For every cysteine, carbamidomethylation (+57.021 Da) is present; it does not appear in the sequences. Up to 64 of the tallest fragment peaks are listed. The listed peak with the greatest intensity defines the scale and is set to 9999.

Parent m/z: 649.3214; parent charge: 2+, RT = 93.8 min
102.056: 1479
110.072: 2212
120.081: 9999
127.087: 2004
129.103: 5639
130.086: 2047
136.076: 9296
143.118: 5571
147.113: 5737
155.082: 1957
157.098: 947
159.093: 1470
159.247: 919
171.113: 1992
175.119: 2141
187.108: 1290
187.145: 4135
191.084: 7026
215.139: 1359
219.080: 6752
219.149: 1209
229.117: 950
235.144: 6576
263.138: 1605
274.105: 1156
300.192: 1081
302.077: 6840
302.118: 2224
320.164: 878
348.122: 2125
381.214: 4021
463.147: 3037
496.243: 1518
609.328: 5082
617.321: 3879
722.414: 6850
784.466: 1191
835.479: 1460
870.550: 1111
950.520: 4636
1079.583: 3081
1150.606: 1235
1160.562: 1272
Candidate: M[+15.9949]AEDIILDFSK
Conf.: near certain, 99%
Molecular formula: C57H92N12O20S; Calculated mass: 1296.6272 Da; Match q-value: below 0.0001; Observed mass: 1296.628 Da
Peak assignments:
102.056: 1479 "imm. E"
110.072: 2212 "?"
120.081: 9999 "imm. F"
127.087: 2004 "?"
129.103: 5639 "y1-H2O"
130.086: 2047 "y1-NH3"
136.076: 9296 "?"
143.118: 5571 "?"
147.113: 5737 "y1"
155.082: 1957 "b2-CH4SO"
157.098: 947 "?"
159.093: 1470 "?"
159.247: 919 "?"
171.113: 1992 "?"
175.119: 2141 "?"
187.108: 1290 "?"
187.145: 4135 "?"
191.084: 7026 "a2"
215.139: 1359 "?"
219.080: 6752 "b2"
219.149: 1209 "?"
229.117: 950 "internal-DI"
235.144: 6576 "?"
263.138: 1605 "?"
274.105: 1156 "?"
300.192: 1081 "?"
302.077: 6840 "?"
302.118: 2224 "?"
320.164: 878 "?"
348.122: 2125 "b3"
381.214: 4021 "y3"
463.147: 3037 "b4"
496.243: 1518 "y4"
609.328: 5082 "y5"
617.321: 3879 "precursor-CH4SO 2+"
722.414: 6850 "y6"
784.466: 1191 "?"
835.479: 1460 "y7"
870.550: 1111 "?"
950.520: 4636 "y8"
1079.583: 3081 "y9"
1150.606: 1235 "y10"
1160.562: 1272 "?"

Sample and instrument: Source organism: Arabidopsis thaliana. Experimental condition: strain: Columbia-0; genotype: wild type. Cleavage enzyme: trypsin. For these measurements the instrument was Q Exactive HF and fragmentation was done by HCD.